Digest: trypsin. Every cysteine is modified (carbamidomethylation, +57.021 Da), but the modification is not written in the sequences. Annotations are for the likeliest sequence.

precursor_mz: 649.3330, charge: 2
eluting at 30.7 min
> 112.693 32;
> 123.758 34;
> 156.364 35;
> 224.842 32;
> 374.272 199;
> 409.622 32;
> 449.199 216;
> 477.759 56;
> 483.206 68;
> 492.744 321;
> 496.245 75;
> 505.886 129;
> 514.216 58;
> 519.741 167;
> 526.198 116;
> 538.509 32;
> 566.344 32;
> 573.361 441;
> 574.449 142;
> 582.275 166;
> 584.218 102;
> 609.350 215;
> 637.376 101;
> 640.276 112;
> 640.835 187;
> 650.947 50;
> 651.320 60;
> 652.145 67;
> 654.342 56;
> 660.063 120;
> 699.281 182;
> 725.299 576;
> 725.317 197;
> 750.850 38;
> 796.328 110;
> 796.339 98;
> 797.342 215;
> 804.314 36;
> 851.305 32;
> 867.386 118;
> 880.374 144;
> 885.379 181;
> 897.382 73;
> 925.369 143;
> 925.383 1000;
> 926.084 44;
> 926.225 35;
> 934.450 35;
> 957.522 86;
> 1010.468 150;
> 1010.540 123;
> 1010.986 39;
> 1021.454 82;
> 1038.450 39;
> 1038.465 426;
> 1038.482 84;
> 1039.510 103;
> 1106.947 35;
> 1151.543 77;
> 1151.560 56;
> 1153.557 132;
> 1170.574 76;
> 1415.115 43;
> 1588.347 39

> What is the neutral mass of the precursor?
First m/z − 1.00728, then × 2: 1296.651 Da.

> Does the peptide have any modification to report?
Yes. Modification entry: phosphorylation on Y3.

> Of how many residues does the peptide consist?
It contains 10 residues.

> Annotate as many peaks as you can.
y5	573.361
b5	725.299
b6	796.339
b7	925.383
b8	1038.465
b8(2+)	519.741
b9	1151.543
y8-H2O	1010.468
a7	897.382

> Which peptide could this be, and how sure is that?
RLY[Phospho]PDAEIIK, high, 90%

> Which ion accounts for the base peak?
The peak at m/z 925.383 is assigned to b7, which represents the first 7 residues (RLYPDAE), charge 1+.

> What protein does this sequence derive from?
Histone-lysine N-methyltransferase NSD3 (NSD3, Q9BZ95), residues 1142 to 1151.

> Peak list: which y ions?
y5.

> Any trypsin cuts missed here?
1, after R1.